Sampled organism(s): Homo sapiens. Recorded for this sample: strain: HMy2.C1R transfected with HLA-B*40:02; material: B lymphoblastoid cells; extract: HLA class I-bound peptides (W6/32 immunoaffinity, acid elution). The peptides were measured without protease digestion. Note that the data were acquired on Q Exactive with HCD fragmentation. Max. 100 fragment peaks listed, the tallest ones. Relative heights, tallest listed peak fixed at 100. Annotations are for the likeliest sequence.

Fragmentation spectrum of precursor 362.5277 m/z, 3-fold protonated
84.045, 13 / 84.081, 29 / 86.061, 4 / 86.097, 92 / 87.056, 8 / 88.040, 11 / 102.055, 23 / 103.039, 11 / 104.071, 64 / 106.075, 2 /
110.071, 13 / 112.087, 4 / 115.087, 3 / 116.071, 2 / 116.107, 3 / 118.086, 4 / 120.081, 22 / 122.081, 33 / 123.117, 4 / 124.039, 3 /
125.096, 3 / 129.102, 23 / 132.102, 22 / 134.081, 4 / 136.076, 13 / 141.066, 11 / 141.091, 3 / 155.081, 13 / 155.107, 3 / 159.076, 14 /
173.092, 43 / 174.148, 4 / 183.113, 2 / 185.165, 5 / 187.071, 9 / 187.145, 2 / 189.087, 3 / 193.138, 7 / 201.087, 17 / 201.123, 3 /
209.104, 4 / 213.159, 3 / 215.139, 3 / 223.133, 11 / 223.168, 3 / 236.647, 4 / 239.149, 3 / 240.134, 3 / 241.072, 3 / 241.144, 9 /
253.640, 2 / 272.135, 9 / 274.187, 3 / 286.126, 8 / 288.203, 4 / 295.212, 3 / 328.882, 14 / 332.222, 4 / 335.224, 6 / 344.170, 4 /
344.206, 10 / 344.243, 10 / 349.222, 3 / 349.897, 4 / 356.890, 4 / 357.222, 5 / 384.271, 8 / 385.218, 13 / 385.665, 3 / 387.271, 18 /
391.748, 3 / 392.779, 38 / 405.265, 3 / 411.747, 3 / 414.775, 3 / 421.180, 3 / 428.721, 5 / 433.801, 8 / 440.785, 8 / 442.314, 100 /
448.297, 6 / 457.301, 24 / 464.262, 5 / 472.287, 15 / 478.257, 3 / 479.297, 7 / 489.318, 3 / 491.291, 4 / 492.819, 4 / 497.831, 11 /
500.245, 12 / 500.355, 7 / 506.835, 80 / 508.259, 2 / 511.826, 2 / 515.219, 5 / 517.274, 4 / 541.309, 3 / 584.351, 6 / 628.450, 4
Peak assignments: y1 +L at 132.102, y4 +PRS at 472.287, y4 2+ at 236.647, b2 +RD at 272.135, b3 +L at 385.218, b4 +D at 500.245, y2-H2O at 201.123, a3 at 357.222, imm L/I at 86.097, imm N at 87.056, imm D at 88.040, imm R-NH3 at 112.087
Candidate: RDLDNPRSL
ID confidence: 0.98
Lower-ranked matches: none in contention
Elemental formula: C44H76N16O16; Monoisotopic mass: 1084.5625 Da; Error: -1.1 ppm; Cleavages seen: 5 of 8; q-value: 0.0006; Order not shown by the fragments: R1-D2, P6-S8
Apparently also in the isolation window: AEVRKIIRV (3+, m/z 361.90): y1 at 118.086, b2 at 201.087, y2 at 274.187, y3 at 387.271, y4 at 500.355, b5 at 584.351, y5 at 628.450